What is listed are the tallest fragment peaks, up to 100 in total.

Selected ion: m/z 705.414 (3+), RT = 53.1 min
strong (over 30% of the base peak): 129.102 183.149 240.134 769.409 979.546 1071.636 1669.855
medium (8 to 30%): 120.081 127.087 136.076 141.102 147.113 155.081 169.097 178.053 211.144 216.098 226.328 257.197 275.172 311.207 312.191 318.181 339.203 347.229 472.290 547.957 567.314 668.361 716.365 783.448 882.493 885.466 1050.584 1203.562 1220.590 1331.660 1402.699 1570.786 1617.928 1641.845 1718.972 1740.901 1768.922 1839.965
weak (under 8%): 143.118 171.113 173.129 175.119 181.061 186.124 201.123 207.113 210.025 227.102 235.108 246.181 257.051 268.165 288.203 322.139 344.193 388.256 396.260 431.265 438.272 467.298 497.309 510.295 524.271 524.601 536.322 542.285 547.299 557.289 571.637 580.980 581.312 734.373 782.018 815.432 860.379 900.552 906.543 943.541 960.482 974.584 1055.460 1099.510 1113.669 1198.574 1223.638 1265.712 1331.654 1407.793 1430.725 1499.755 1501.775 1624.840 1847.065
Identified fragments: y1 +K = 147.113, y8 = 974.584, y9 +P = 1071.636, y9^2 = 536.322, y11 +GH = 1265.712, y13 +AA = 1407.793, y15 +PI = 1617.928, y16 +T = 1718.972, y17 +K = 1847.065, b2 +GP = 155.081, b3 +L = 268.165, b4 +K = 396.260, b5 +T = 497.309, b10 = 906.543, y1-18 = 129.102, a2 = 127.087
Shortlist:
  GPLKTPIAAGHPSMNLLLRK 0.90
Modifications: none
Elemental formula: C95H164N28O24S
Bond coverage: 10 of 19
Precursor neutral mass: 2113.220 Da
Residues the ladder does not order: G1-P2, P6-I7, S13-R19

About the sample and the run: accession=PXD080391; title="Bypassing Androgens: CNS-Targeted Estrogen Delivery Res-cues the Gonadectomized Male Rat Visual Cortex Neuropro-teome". The sample comes from Rattus norvegicus. Sample details: strain: Brown Norway; material: visual cortex. Enzyme used for proteolysis: trypsin. Analysis was carried out on Orbitrap Exploris 480.